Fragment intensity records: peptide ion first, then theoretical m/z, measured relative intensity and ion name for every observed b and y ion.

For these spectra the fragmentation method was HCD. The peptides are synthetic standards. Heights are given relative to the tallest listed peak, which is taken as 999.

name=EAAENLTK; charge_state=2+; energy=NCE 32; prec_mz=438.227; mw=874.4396
147.113(946) [y1]|201.087(383) [b2]|248.160(817) [y2]|338.187(119) [y6^2]|361.245(150) [y3]|475.287(632) [y4]|604.330(451) [y5]|675.367(999) [y6]
$$$$

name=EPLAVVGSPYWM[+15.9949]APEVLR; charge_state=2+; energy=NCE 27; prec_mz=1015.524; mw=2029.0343
175.119(53) [y1]|411.224(325) [b4]|510.292(546) [b5]|609.361(240) [b6]|613.367(185) [y5]|639.321(101) [y10^2]|666.382(83) [b7]|684.404(69) [y6]|753.414(149) [b8]|831.439(110) [y7]
1017.519(141) [y8]|1277.635(897) [y10]|1364.667(231) [y11]|1421.688(999) [y12]|1520.757(567) [y13]|1619.825(129) [y14]
$$$$

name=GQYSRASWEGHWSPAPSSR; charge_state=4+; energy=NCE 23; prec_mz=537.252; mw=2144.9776
175.119(3) [y1]|186.087(225) [b2]|223.622(264) [y4^2]|307.666(52) [y6^2]|349.183(45) [y3]|375.680(8) [b7^2]|444.222(6) [y8^2]|446.236(520) [y4]|466.218(7) [y12^3]|468.720(4) [b8^2]
511.560(56) [b13^3]|517.273(19) [y5]|533.241(242) [b9^2]|541.262(40) [y10^2]|543.911(27) [b14^3]|567.590(24) [b15^3]|570.941(7) [y15^3]|592.284(13) [b5]|599.941(148) [b16^3]|599.952(148) [y16^3]
605.784(35) [y11^2]|614.326(109) [y6]|630.281(23) [b11^2]|654.306(999) [y17^3]|663.321(6) [b6]|698.823(50) [y12^2]|701.358(42) [y7]|723.321(26) [b12^2]|742.339(13) [y13^2]|750.353(16) [b7]
766.837(263) [b13^2]|815.363(6) [b14^2]|850.882(161) [b15^2]|887.437(19) [y8]
$$$$

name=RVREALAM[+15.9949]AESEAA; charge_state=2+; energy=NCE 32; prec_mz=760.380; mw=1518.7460
161.092(245) [y2]|256.177(66) [b2]|377.167(68) [y4]|398.743(62) [b7^2]|412.278(154) [b3]|472.261(123) [b8^2]|507.779(73) [b9^2]|541.320(56) [b4]|572.301(613) [b10^2]|615.817(161) [b11^2]
680.338(999) [b12^2]|715.856(386) [b13^2]|796.479(73) [b7]
$$$$

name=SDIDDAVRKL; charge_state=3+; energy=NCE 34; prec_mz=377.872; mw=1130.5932
132.102(56) [y1]|203.066(363) [b2]|258.187(17) [y4^2]|260.197(101) [y2]|293.705(152) [y5^2]|316.150(7) [b3]|351.219(142) [y6^2]|408.732(224) [y7^2]|416.298(243) [y3]|465.274(38) [y8^2]
515.366(361) [y4]|522.788(12) [y9^2]|586.404(700) [y5]|701.430(559) [y6]|816.457(999) [y7]
$$$$